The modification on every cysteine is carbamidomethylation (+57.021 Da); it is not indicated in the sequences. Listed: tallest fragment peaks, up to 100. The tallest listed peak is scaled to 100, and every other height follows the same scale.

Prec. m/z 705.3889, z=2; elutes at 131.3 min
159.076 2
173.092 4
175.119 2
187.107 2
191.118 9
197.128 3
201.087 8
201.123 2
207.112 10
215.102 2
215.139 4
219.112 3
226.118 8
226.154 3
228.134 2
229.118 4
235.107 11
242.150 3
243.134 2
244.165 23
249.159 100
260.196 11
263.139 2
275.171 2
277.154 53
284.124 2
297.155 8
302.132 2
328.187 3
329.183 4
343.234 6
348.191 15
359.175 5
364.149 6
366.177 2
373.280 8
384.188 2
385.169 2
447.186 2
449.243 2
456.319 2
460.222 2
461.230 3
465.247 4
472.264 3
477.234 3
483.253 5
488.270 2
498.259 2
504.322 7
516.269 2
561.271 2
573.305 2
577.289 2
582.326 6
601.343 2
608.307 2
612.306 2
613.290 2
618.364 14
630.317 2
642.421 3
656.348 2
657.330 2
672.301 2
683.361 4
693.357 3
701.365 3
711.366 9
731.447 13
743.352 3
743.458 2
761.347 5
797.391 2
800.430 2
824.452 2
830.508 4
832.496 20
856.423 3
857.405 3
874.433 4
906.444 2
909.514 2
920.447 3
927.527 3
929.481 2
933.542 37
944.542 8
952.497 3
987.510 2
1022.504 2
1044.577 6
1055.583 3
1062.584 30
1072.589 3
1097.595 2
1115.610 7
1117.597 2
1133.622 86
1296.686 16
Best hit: IYAETTLNMLLK (prob. 99%)
Modified residues: none | Chemical formula: C64H108N14O19S | Precursor mass error: -0.2 ppm | Matched intensity: 67% | Cleavages seen: 10 of 11 | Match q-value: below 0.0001 | Source protein: NADH-quinone oxidoreductase subunit F (nuoF, O66841) | Organism: Aquifex aeolicus | Precursor neutral mass: 1408.763 Da
Assignments:
173.092  int(AE-CO)
197.128  int(TL-H2O)
201.087  int(AE)
207.112  int(YA-CO)
215.139  int(TL)
228.134  int(LN)
235.107  int(YA)
249.159  a2
260.196  y2
277.154  b2
284.124  int(AET-H2O)
302.132  int(AET)
329.183  int(TLN)
348.191  b3
359.175  int(LNM)
364.149  int(YAE)
373.280  y3
460.222  int(TLNM)
477.234  b4
504.322  y4
601.343  y5-NH3
618.364  y5
731.447  y6
832.496  y7
933.542  y8
1044.577  y9-H2O
1062.584  y9
1115.610  y10-H2O
1133.622  y10
1296.686  y11
Likely co-fragmented peptide: AFPQASVVELQNSTSVIVPK (3+, m/z 705.39): b2 219.112, y2 244.165, y3 343.234, y4 456.319, y6 642.421, b7 701.365, b8 800.430, y9 944.542

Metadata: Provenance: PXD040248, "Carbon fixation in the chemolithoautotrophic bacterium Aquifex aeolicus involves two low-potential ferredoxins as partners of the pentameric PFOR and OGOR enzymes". The sample derives from Aquifex aeolicus. Sample details: strain: VF5; material: cells; medium: SME mineral medium with thiosulfate under H2/CO2; time: late exponential phase; extract: total protein extract (5% SDS), S-Trap digestion. Enzyme: trypsin. Instrument: Q Exactive (fragmentation by HCD).